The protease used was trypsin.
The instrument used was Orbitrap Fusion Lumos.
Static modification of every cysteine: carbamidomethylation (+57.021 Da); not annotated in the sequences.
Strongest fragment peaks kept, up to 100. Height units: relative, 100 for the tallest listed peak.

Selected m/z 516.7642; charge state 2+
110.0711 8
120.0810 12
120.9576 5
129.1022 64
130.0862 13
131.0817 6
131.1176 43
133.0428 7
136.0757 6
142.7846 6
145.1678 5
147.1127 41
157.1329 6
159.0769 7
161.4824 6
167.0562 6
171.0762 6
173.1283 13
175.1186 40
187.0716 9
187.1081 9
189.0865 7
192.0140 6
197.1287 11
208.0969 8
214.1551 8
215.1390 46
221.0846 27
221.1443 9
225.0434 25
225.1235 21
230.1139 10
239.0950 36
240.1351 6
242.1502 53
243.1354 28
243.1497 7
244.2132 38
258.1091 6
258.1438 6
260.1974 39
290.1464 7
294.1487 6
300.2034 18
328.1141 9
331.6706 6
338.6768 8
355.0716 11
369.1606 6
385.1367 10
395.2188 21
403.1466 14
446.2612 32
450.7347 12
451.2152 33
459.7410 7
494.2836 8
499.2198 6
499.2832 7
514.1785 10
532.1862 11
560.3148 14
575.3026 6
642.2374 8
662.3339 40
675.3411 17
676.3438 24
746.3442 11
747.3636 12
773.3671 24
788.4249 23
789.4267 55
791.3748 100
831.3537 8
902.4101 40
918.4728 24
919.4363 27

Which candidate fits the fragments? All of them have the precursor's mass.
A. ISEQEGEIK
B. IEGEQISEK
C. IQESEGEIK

Select C (IQESEGEIK). The counts of b and y ions that match are 5 for A, 3 for B and 9 for C.

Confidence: high, 99%
Assigned peaks:
129.10 → y1-18
130.09 → y1-17
147.11 → y1
214.16 → a2
225.12 → b2-17
242.15 → b2
260.20 → y2
331.67 → y6(2+)
403.15 → internal-ESEG
446.26 → y4
451.22 → y8-18(2+)
575.30 → y5
662.33 → y6
773.37 → y7-18
791.37 → y7
902.41 → y8-17
919.44 → y8